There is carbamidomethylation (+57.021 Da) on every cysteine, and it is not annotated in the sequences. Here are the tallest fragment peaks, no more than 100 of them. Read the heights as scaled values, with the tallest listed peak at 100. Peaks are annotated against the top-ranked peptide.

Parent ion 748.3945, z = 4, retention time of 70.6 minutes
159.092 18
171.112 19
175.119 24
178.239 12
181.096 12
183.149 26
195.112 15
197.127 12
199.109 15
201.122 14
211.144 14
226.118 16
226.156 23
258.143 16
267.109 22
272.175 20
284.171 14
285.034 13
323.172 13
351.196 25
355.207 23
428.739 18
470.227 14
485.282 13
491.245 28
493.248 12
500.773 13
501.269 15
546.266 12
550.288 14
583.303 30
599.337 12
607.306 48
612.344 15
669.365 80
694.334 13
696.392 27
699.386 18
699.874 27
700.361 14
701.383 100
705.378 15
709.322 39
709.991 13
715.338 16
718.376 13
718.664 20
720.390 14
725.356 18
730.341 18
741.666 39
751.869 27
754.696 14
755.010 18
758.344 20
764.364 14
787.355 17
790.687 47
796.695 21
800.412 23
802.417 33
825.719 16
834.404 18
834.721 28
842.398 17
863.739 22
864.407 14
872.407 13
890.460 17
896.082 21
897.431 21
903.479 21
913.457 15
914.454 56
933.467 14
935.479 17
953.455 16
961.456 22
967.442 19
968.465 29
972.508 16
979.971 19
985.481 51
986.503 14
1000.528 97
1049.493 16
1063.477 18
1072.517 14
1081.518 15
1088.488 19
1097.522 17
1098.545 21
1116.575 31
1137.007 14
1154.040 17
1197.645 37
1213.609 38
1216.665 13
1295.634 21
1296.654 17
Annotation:
226.156  b2
258.143  y2-NH3
351.196  y6^2
428.739  b8-H3PO4^2
470.227  EPKD internal
485.282  b9-H3PO4^2
491.245  y4
500.773  y9^2
599.337  b11-H3PO4^2
669.365  y12-H2O^2
696.392  PKDEIL internal
701.383  y6
903.479  y8
1000.528  y9
1197.645  b11-H3PO4
1295.634  b11
Putative peptide: KPLPDHVS[Phospho]IVEPKDEILPTTPISEQK (0.90)
Modified residues: phosphorylation on S8
Formula: C131H217N32O45P
Precursor error: +2.5 ppm
Share of listed intensity explained: 24%
Backbone bonds with an ion: 6 of 25
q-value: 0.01
Source protein: Small ribosomal subunit protein uS3 (Rps3, P62908)
Residues: 202-227

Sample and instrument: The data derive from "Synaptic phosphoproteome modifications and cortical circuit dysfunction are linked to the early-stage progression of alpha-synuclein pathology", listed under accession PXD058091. Organism(s): Mus musculus. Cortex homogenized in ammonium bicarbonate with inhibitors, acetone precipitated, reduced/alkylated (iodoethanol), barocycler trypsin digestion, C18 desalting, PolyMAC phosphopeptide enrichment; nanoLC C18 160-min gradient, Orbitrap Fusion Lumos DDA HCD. Recorded for this sample: strain: C57; material: sensorimotor cortex homogenate; treatment: alpha-synuclein preformed fibrils; time: 3 months post-injection; extract: phosphopeptide enrichment (PolyMAC). Enzyme used for proteolysis: trypsin. Acquired on Orbitrap Fusion Lumos with HCD.